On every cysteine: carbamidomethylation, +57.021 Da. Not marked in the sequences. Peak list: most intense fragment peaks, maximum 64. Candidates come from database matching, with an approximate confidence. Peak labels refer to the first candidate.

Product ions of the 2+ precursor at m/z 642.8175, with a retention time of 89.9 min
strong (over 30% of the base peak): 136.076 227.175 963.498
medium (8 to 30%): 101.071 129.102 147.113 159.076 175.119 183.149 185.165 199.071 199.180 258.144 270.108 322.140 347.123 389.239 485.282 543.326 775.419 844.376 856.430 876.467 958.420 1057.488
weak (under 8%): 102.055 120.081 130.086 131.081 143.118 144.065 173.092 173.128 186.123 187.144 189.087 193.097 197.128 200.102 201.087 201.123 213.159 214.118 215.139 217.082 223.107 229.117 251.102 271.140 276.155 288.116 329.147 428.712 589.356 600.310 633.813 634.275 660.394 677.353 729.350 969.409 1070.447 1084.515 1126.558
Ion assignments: 136.076 (immonium Y), 963.498 (y9), 129.102 (y1-18), 876.467 (y8), 775.419 (y7), 159.076 (b2), 389.239 (y3), 322.140 (b3), 147.113 (y1), 270.108 (int. TDA-18), 258.144 (y2-18), 131.081 (a2), 660.394 (y6), 276.155 (y2), 130.086 (y1-17), 102.055 (immonium E), 633.813 (p-18^2), 1126.558 (y10), 589.356 (y5), 288.116 (int. TDA)
Peptide matches:
- TGYSTDATVLEK (99%)
Chemical formula: C55H89N13O22
Calculated monoisotopic mass: 1283.6245 Da
Bonds covered: 9 of 11
Precursor neutral mass: 1283.620 Da
Order not shown by the fragments: T1-G2, T8-V9
Probably co-isolated: LLVNDEDPNVR [z=2] - 175.119 (y1), 227.175 (b2), 485.282 (y4), 600.310 (y5), 729.350 (y6), 844.376 (y7), 958.420 (y8), 1057.488 (y9)

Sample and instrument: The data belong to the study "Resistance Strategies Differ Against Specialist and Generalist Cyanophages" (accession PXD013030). Experimental condition: organism: Synechococcus; treatment: cyanophage infection. Protein cleavage by trypsin. Precursors were fragmented using HCD; instrument: Q Exactive.